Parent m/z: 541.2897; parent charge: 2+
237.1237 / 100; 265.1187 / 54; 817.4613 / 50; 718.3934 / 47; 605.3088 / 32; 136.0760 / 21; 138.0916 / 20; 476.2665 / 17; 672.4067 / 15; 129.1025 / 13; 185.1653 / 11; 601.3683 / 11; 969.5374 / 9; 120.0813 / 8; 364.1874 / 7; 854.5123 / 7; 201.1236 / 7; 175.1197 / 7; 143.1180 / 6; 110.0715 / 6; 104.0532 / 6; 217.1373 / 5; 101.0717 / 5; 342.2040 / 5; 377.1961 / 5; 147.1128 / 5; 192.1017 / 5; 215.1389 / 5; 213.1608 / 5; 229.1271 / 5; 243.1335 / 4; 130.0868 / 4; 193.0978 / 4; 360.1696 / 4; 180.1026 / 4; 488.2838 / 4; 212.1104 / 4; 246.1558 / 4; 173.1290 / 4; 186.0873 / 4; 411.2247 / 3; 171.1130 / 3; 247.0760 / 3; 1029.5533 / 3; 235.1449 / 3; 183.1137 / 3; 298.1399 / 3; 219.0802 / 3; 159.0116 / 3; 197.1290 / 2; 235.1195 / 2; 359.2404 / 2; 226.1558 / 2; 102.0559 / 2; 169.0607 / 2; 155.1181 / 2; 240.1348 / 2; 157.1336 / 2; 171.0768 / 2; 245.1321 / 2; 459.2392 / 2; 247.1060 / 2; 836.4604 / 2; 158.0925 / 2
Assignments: no ion series assigned
Peptide call: unassigned

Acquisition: The sample analysed here came from Bacillus subtilis subsp. subtilis str. 168. Protease used: trypsin. Spectra from Q Exactive.